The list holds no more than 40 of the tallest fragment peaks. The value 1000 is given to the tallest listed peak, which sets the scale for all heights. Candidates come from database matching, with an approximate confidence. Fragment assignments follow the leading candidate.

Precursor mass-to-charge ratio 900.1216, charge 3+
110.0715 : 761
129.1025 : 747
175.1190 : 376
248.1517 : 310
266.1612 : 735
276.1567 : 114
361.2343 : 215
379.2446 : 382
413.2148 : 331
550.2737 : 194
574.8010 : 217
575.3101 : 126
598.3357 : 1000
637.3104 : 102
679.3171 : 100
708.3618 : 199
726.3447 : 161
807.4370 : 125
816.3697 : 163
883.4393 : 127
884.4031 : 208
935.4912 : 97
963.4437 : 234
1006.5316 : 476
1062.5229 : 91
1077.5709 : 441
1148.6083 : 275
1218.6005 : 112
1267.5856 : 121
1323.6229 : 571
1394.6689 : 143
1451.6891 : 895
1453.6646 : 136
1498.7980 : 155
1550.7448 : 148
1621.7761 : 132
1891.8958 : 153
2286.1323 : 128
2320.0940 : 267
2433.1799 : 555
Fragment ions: 276.16 (y2 +EK) | 413.21 (y3 +H) | 550.27 (y4 +H) | 679.32 (y5 +E) | 816.37 (y6 +H) | 963.44 (y7 +F) | 1062.52 (y8 +V) | 1323.62 (y11 +GGF) | 1394.67 (y12 +A) | 1451.69 (y13 +G) | 726.34 (y13²⁺) | 1550.74 (y14 +V) | 1621.78 (y15 +A) | 1891.90 (y19) | 2320.09 (y23) | 2433.18 (y24 +I) | 266.16 (b2 +HK) | 379.24 (b3 +I) | 708.36 (b6 +AEE) | 807.44 (b7 +V) | 935.49 (b9 +GA) | 1006.53 (b10 +A) | 1077.57 (b11 +A) | 1148.61 (b12 +A) | 574.80 (b12²⁺) | 2286.13 (b23) | 129.10 (y1-H2O) | 248.15 (b2-H2O) | 361.23 (b3-H2O) | 110.07 (imm(H))
ID: HKIAEEVGAAAAVGAGGFVFHEHHEK, probability 99%
Modifications: none; Theoretical neutral mass: 2697.3412 Da; Mass error: +0.7 ppm; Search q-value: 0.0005; Species: Brachypodium distachyon; Order not shown by the fragments: H1-K2, A4-E6, G8-A9, G16-F18, E25-K26

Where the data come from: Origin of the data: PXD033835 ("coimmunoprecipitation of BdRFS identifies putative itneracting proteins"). The sample was prepared from Brachypodium distachyon. Protease used: trypsin. Data acquired on Q Exactive HF. Note that fragments of known charge are reported as if singly charged.